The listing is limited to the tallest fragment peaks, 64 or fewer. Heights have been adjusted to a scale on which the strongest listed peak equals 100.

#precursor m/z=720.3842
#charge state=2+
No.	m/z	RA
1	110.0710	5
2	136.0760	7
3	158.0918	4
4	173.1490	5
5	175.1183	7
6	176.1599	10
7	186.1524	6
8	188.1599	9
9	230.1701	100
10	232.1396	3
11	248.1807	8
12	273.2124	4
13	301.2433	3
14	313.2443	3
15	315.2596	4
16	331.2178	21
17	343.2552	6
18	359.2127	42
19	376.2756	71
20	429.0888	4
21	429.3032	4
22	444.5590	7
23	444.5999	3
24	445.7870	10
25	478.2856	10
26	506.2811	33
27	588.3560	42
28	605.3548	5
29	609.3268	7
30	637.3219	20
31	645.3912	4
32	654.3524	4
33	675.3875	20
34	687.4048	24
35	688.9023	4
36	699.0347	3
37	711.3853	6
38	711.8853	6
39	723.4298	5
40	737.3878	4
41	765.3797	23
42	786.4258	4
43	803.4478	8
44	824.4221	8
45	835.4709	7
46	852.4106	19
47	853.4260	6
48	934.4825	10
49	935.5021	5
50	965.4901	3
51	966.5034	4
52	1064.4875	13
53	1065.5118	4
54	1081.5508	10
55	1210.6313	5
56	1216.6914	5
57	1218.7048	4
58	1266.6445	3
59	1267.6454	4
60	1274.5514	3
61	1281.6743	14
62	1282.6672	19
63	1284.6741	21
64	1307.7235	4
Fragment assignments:
y1: 376.2756
y3: 588.3560
y4: 675.3875
y5: 803.4478
y6: 934.4825
y7: 1081.5508
b1: 359.2127
b2: 506.2811
b3: 637.3219
b4: 765.3797
b5: 852.4106
b7: 1064.4875
y5-NH3: 786.4258
a1: 331.2178
a2: 478.2856
a3: 609.3268
a4: 737.3878
a5: 824.4221
precursor-H2O^2: 711.3853
cleaved tag: 230.1701
precursor-H2O^2 M+1: 711.8853
Plausible peptides:
1. (tmt)-EFMQSPDK(tmt), confident
Modifications: a TMT 6/10/11-plex tag on the N-terminus and a TMT 6/10/11-plex tag on K8
Calculated mass: 1438.7532 Da
Explained intensity: 64%
From protein: Proton-activated chloride channel (Pacc1, Q66H28)
Protein positions: 209-216
Species: Rattus norvegicus
Measured neutral mass: 1438.754 Da
Residues the ladder does not order: P6-D7

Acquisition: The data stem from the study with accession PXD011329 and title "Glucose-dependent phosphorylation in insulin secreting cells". Biological source: Rattus norvegicus. Proteolysis: trypsin. The mass spectrometer used for acquisition was LTQ Orbitrap Elite.